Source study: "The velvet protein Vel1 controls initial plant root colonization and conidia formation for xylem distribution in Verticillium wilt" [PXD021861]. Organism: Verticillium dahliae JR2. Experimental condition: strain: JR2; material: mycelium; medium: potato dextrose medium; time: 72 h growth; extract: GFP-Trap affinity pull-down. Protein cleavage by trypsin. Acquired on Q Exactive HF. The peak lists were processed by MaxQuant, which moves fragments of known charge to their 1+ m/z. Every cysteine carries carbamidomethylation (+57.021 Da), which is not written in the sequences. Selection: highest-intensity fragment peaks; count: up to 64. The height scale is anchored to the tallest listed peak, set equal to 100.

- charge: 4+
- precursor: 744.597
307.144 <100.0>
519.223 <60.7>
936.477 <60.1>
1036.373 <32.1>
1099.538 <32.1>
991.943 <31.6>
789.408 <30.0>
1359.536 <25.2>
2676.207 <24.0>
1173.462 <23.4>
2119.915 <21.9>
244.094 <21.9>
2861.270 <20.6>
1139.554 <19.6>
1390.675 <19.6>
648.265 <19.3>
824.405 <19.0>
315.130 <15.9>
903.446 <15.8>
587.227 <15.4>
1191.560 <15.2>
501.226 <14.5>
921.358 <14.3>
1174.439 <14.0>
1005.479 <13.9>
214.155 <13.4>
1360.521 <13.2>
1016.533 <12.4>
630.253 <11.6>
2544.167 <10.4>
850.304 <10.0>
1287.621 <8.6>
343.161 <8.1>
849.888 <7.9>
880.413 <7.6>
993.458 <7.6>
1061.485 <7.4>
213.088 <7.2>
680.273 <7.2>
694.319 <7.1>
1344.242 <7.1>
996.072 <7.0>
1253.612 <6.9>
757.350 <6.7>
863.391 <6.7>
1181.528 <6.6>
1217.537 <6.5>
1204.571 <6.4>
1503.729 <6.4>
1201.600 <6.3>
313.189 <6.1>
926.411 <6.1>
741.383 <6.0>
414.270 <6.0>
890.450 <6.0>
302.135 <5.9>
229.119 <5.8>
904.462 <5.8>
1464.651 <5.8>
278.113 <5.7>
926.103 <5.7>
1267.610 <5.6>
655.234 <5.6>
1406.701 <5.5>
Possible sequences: {"ISVDQALEHPYLHIWHDASDEPDCK": "high"}
Mods: only the fixed ones
Molecular formula: C131H191N35O43S
Theoretical neutral mass: 2974.3556 Da
Matched intensity: 50%
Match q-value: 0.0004
From protein: Mitogen-activated protein kinase (BJF96_g5213, A0A2J8C395)
Residues: 303-327
Neutral mass: 2974.359 Da
Residues the ladder does not order: I1-V3, D4-A6, L7-E8, P10-Y11, L12-H13, A18-D20, P22-D23, C24-K25
Labelled peaks:
y2	307.144
y4	519.223
y5	648.265
y8	921.358
y9	1036.373
y10	1173.462
y10^2	587.227
y11	1359.536
y11^2	680.273
y16^2	991.943
y17	2119.915
y19^2	1181.528
y22	2676.207
b11	1253.612
b13	1503.729
y5-H2O	630.253
y21-NH3	2544.167
int(PD)	213.088
int(DQ)	244.094
int(SVD)	302.135
int(QAL)	313.189
int(DQA)	315.130
int(VDQ)	343.161